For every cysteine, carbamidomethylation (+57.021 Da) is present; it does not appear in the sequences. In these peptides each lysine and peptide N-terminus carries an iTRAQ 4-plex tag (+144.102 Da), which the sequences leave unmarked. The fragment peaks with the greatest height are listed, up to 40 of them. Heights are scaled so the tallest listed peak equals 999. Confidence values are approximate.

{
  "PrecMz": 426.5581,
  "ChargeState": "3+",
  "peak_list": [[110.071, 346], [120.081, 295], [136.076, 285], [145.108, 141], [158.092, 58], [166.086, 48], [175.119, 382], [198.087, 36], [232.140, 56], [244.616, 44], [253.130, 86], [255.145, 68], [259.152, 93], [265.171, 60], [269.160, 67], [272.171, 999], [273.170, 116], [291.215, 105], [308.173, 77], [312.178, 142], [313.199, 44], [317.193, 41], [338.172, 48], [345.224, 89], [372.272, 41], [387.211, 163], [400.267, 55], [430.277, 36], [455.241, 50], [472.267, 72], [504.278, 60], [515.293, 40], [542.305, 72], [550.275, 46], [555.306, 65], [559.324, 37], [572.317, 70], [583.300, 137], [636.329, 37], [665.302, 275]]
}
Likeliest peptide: NQYDILDPR
Match probability: 99%
Modifications: only the fixed ones; Formula: C53[13C]3H88N15[15N]O18; Precursor error: -0.7 ppm; Share of listed intensity explained: 50%; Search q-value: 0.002; Neutral mass: 1276.652 Da; Residues whose order the peaks leave open: I5-D7
Ions assigned: 175.119: y1 +R, 272.171: y2 +P, 259.152: b1 +N, 387.211: b2 +Q, 550.275: b3 +Y, 665.302: b4 +D, 158.092: y1-NH3, 255.145: y2-NH3, 136.076: imm Y, 145.108: intact tag

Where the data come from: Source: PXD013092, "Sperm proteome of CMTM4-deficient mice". The sample was obtained from Mus musculus. The digest was prepared with trypsin. Analysis was carried out on Q Exactive.